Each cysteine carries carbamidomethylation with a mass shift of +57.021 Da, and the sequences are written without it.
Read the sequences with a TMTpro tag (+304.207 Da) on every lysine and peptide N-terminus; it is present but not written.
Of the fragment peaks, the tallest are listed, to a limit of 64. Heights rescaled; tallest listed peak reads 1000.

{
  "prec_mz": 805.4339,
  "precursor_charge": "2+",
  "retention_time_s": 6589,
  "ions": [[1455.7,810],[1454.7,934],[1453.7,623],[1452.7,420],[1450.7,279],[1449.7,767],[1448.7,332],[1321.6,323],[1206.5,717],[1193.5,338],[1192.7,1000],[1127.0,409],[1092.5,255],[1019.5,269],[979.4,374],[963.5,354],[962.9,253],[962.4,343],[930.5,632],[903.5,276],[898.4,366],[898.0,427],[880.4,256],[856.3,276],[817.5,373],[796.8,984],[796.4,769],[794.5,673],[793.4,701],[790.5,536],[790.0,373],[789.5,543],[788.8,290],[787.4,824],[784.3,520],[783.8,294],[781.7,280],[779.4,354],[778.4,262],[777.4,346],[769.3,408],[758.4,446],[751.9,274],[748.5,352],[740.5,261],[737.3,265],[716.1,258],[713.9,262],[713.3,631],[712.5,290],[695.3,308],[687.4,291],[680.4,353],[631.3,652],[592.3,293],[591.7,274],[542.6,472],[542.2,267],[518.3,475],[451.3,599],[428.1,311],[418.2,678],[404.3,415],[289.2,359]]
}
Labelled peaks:
y2 +NR	289.2
y3 +E	418.2
y5 +FD	680.4
y6 +I	793.4
y7 +W	979.4
y8 +L	1092.5
y9 +N	1206.5
b1 +V	404.3
b2 +N	518.3
b3 +L	631.3
b4 +W	817.5
b5 +I	930.5
b7 +FD	1192.7
b8 +E	1321.6
a4	789.5
parent-H2O++	796.4
b7 isotope	1193.5
Peptide call: VNLWIFDENR [99%]
Modified residues: only the fixed ones | Calculated mass: 1608.8585 Da | Precursor error: -3.2 ppm | Explained intensity: 32% | Bonds covered: 7 of 9 | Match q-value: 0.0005 | From protein: TPR and ankyrin repeat-containing protein 1 (TRANK1, O15050) | Organism: Homo sapiens | Measured neutral mass: 1608.853 Da

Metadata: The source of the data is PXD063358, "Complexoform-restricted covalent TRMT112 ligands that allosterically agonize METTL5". Species: Homo sapiens. Sample details: strain: Ramos; material: cells; extract: streptavidin enrichment of probe-labelled proteins (protein-directed ABPP); method: TMT multiplex, MS3, Orbitrap; multiplexed conditions: DMSO or competitors FWG-1A, FWG-1B, FWG-2A, FWG-2B (50 µM, 3 h) followed by alkyne probes FWG-3A, FWG-3B, FWG-4A, FWG-4B (10 µM, 1 h); fraction: 09. The protease here was trypsin. Fragmentation | CID. Fragment masses are of low resolution, good to about 0.5 m/z.